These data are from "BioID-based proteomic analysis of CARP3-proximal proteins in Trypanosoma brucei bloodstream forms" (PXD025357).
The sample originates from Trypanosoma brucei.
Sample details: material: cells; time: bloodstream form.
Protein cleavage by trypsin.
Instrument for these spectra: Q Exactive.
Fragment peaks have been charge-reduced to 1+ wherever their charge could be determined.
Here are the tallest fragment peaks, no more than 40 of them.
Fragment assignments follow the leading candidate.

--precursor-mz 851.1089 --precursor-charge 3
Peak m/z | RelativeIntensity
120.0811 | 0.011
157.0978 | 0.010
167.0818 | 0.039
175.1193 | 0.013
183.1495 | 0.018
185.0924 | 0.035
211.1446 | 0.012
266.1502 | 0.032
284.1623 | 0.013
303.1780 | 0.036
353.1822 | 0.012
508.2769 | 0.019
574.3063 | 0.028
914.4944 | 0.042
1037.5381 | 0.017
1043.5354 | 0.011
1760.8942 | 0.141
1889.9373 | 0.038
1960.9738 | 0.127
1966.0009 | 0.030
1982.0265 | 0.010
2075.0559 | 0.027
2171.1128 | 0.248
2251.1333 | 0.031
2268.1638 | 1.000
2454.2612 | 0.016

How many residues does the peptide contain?
23 residues.

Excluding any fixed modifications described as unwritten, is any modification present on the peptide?
No, nothing to report.

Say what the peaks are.
175.1193: y1
303.1780: y3
574.3063: y5
1760.8942: y15
1889.9373: y16
1960.9738: y17
1037.5381: y18²⁺
2171.1128: y19
2268.1638: y20
2454.2612: y22
185.0924: b2
284.1623: b3
2251.1333: y20-NH3
167.0818: b2-H2O
266.1502: b3-H2O
157.0978: a2
183.1495: int PI-CO
211.1446: int PI
508.2769: int PPIAE

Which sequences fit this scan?
PSVPPIAEPISQLLQYEDRDAGR
ID confidence: 99%
Also possible: none